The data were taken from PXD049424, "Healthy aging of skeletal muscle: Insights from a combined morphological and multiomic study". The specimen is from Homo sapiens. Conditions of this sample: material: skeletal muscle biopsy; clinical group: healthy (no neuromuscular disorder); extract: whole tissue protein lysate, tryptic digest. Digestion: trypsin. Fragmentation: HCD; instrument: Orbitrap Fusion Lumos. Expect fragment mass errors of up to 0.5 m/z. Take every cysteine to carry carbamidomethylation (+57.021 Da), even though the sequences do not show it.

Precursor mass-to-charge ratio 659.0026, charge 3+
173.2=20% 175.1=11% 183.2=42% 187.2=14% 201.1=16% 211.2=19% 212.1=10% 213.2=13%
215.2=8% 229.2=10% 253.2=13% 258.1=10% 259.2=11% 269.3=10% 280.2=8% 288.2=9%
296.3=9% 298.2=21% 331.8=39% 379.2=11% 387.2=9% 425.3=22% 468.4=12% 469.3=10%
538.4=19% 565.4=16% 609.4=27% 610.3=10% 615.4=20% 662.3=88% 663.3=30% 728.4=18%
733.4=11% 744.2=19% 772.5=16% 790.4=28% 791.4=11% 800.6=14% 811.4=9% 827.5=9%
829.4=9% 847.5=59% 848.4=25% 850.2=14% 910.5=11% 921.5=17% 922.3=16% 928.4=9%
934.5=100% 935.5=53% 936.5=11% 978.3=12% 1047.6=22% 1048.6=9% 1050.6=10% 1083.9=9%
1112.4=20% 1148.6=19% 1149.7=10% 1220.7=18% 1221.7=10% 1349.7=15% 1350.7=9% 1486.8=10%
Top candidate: GAEEEVLVTLSGGAPWGFR (0.98)
Share of listed intensity explained: 55%
Protein match: Synaptopodin 2-like protein (SYNPO2L, Q9H987)
Precursor neutral mass: 1973.986 Da
Order not shown by the fragments: G1-E3, E5-L7, G17-F18
Interpreted peaks:
173.2=20%(n/a) 175.1=11%(y1) 183.2=42%(n/a) 187.2=14%(n/a) 201.1=16%(n/a) 211.2=19%(n/a) 212.1=10%(n/a) 213.2=13%(n/a)
215.2=8%(n/a) 229.2=10%(n/a) 253.2=13%(n/a) 258.1=10%(b3) 259.2=11%(n/a) 269.3=10%(n/a) 280.2=8%(n/a) 288.2=9%(n/a)
296.3=9%(n/a) 298.2=21%(n/a) 331.8=39%(y5(2+)) 379.2=11%(y3) 387.2=9%(b4) 425.3=22%(n/a) 468.4=12%(n/a) 469.3=10%(n/a)
538.4=19%(n/a) 565.4=16%(y4) 609.4=27%(n/a) 610.3=10%(n/a) 615.4=20%(b6 or y12-18(2+)) 662.3=88%(y5) 663.3=30%(y5 isotope) 728.4=18%(b7)
733.4=11%(y6) 744.2=19%(n/a) 772.5=16%(y7-18) 790.4=28%(y7) 791.4=11%(y7 isotope) 800.6=14%(n/a) 811.4=9%(n/a) 827.5=9%(b8)
829.4=9%(y8-18) 847.5=59%(y8) 848.4=25%(y8 isotope) 850.2=14%(n/a) 910.5=11%(b9-18) 921.5=17%(n/a) 922.3=16%(n/a) 928.4=9%(b9)
934.5=100%(y9) 935.5=53%(y9 isotope) 936.5=11%(n/a) 978.3=12%(n/a) 1047.6=22%(y10) 1048.6=9%(y10 isotope) 1050.6=10%(n/a) 1083.9=9%(n/a)
1112.4=20%(n/a) 1148.6=19%(y11) 1149.7=10%(y11 isotope) 1220.7=18%(n/a) 1221.7=10%(n/a) 1349.7=15%(n/a) 1350.7=9%(n/a) 1486.8=10%(n/a)